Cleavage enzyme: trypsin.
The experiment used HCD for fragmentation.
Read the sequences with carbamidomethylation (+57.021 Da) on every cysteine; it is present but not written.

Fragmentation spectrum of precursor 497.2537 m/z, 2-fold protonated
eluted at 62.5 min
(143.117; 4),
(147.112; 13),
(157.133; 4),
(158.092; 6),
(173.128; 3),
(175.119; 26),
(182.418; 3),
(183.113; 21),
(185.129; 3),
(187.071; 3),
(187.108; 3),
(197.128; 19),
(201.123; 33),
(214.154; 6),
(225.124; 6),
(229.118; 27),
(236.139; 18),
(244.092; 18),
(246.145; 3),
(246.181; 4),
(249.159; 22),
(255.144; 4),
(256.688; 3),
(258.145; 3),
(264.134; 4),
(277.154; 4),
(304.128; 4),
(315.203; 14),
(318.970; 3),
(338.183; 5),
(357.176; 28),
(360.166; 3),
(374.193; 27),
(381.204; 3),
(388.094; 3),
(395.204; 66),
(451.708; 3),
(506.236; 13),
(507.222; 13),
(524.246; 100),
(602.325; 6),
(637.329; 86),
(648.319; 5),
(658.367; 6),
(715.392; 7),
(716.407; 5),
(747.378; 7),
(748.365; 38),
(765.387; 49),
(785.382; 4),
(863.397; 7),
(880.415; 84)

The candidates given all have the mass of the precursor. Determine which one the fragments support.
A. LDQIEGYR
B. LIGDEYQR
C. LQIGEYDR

Option A. Matches among the b and y ions: 9 for A, 2 for B and 2 for C.

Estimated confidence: confident
Fragment annotation: 175.119: y1; 338.183: y2; 395.204: y3; 524.246: y4; 637.329: y5; 765.387: y6; 880.415: y7; 229.118: b2; 357.176: b3; 158.092: y1-NH3; 506.236: y4-H2O; 507.222: y4-NH3; 747.378: y6-H2O; 748.365: y6-NH3; 374.193: y6-H2O^2; 863.397: y7-NH3; 201.123: a2; 187.071: int EG; 244.092: int DQ